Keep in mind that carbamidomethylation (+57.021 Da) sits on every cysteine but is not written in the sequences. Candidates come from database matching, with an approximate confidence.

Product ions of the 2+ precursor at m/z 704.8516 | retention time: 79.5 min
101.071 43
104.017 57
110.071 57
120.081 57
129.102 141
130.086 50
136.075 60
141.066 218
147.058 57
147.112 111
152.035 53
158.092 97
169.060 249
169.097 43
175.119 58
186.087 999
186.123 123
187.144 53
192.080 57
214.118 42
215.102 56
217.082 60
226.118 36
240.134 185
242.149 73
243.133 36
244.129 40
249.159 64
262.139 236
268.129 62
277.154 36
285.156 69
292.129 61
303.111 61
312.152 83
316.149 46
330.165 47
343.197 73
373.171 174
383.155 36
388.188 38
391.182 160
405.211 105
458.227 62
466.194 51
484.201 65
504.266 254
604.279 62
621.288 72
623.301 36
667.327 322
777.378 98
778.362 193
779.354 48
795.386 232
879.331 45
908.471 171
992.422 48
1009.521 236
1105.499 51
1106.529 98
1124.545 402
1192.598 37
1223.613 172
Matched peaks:
- imm. Q, 101.071
- y1-H2O, 129.102
- y1-NH3, 130.086
- imm. Y, 136.075
- y1, 147.112
- a2, 158.092
- b2-NH3, 169.060
- b2, 186.087
- internal NV-CO, 186.123
- internal NV, 214.118
- internal VD, 215.102
- internal DT, 217.082
- internal IQ, 242.149
- internal LE, 243.133
- y2-H2O, 244.129
- internal YL-CO, 249.159
- y2, 262.139
- b3-NH3, 268.129
- internal YL, 277.154
- b3, 285.156
- internal QY, 292.129
- internal DTI-H2O, 312.152
- internal VDT, 316.149
- internal DTI, 330.165
- internal TIQ, 343.197
- y3-H2O, 373.171
- b4-NH3, 383.155
- y3, 391.182
- internal IQY, 405.211
- internal DTIQ, 458.227
- b5-NH3, 484.201
- y4, 504.266
- y5, 667.327
- y6-H2O, 777.378
- y6-NH3, 778.362
- y6, 795.386
- y7, 908.471
- y8, 1009.521
- y9-H2O, 1106.529
- y9, 1124.545
- y10, 1223.613
Best hit: ANVDTIQYLEDK, almost certain
Mods: none; Monoisotopic mass: 1407.6882 Da; Explained intensity: 79%; Bond coverage: 10 of 11; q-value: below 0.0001; Order taken from the database: A1-N2

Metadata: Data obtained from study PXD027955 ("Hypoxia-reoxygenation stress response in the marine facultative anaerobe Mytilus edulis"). The sample analysed here came from Mytilus edulis. Proteolysis: trypsin. Mass spectrometer: Q Exactive.